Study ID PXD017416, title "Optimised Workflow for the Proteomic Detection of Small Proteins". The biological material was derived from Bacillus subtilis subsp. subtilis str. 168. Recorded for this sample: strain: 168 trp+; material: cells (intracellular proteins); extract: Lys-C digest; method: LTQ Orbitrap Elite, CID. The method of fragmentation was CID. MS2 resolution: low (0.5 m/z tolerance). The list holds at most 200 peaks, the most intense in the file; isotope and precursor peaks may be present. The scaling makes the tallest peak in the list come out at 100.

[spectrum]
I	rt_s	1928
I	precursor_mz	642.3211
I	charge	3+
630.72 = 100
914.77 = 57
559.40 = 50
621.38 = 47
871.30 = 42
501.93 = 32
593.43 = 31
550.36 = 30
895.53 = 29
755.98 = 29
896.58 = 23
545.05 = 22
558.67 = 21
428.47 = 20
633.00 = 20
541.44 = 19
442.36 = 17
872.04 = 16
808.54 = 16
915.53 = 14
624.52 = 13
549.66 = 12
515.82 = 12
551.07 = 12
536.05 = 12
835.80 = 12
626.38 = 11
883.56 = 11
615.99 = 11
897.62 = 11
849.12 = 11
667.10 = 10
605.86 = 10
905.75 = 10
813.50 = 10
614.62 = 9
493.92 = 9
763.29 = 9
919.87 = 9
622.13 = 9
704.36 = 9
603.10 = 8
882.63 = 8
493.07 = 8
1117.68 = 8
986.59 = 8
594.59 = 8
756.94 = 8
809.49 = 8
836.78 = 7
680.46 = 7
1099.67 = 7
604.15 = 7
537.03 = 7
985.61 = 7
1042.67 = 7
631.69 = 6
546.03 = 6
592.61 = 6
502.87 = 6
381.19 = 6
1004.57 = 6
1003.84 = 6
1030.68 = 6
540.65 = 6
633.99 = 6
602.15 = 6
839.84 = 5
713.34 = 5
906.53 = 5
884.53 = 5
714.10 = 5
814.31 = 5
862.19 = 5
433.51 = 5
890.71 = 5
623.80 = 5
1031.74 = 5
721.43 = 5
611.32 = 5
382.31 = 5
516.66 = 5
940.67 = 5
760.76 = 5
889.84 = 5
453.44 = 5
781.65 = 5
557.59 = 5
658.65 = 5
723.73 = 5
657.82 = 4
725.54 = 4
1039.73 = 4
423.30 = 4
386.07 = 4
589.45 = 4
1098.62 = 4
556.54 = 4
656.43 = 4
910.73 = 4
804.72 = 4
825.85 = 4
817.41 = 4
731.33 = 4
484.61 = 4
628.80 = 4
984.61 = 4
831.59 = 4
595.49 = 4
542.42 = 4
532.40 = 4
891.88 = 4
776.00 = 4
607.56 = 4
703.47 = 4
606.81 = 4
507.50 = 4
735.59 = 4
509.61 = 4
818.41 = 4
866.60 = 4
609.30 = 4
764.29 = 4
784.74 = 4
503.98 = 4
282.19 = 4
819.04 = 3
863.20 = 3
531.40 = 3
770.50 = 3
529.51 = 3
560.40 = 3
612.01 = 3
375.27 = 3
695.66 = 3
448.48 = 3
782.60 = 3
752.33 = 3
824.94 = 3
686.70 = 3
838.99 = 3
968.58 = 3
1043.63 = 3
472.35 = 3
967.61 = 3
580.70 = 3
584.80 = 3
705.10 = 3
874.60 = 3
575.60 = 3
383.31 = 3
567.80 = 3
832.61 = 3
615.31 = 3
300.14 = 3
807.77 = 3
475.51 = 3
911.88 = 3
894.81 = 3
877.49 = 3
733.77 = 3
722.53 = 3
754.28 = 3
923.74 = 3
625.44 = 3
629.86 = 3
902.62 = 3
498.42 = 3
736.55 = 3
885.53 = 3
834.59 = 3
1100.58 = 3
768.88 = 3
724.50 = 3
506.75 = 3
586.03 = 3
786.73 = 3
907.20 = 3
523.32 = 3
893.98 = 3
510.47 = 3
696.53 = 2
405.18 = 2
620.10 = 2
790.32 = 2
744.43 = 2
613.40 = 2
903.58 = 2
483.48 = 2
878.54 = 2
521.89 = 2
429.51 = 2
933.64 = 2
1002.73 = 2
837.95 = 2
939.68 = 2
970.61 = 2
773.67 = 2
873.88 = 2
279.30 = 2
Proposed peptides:
1. PSDTVRNLFSSQGIM[Oxidation]EK (prob. 99%)
Modified residues: oxidation on M15; Formula: C81H133N23O29S; Cleavages seen: 12 of 16; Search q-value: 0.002; From protein: Small ribosomal subunit protein bS16 (rpsP, P21474); Residues: 66-82; Protein's organism: Bacillus subtilis; Measured neutral mass: 1923.941 Da; Residues the ladder does not order: V5-R6, G13-I14, M15-K17
Interpreted peaks:
mz,ion
423.30,y3
442.36,b8^2
515.82,b9^2
550.36,b10-H2O^2
559.40,b10^2
593.43,y5
594.59,y5 M+1
603.10,b11^2
656.43,b6
667.10,b12^2
704.36,y6-NH3 or y12-H2O^2
721.43,y6
722.53,y6 M+1
763.29,y13^2
770.50,b7
808.54,y7
809.49,y7 M+1
813.50,y14^2
871.30,y15^2
883.56,b8
884.53,b8 M+1
895.53,y8
914.77,y16^2
1030.68,b9
1117.68,b10